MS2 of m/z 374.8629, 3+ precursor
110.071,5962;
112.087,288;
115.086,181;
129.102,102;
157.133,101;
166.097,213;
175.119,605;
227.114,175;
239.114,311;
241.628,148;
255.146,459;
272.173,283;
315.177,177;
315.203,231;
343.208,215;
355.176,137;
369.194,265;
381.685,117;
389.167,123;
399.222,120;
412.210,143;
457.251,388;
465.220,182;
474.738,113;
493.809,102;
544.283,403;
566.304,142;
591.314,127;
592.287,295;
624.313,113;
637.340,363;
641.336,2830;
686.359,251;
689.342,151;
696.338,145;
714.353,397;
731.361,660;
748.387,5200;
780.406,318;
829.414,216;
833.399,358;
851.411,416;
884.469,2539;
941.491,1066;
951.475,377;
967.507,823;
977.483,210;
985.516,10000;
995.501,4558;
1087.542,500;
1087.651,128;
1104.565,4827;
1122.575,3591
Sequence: HTSRPSNAPR
Probability: 0.99
Runners-up: none
PTMs: none
Monoisotopic mass: 1121.5690 Da
Precursor error: -1.9 ppm
Cleavages seen: 9 of 9
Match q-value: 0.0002
Observed mass: 1121.567 Da
Identified fragments: imm H 110.071, imm R-NH3 112.087, y1 175.119, b2 239.114, b4^2 241.628, y2-NH3 255.146, y2 272.173, y3 343.208, b7-H2O^2 381.685, y7^2 399.222, y4 457.251, b4-NH3 465.220, b9^2 474.738, y5 544.283, y6-NH3 624.313, y6 641.336, y7-NH3 780.406, b8-H2O 833.399, b8 851.411, y8 884.469, y9-H2O 967.507, y9 985.516, parent 1122.575

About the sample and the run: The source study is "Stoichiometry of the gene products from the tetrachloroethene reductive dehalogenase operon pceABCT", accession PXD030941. Protease for the digest: trypsin. Acquired on Orbitrap Exploris 480.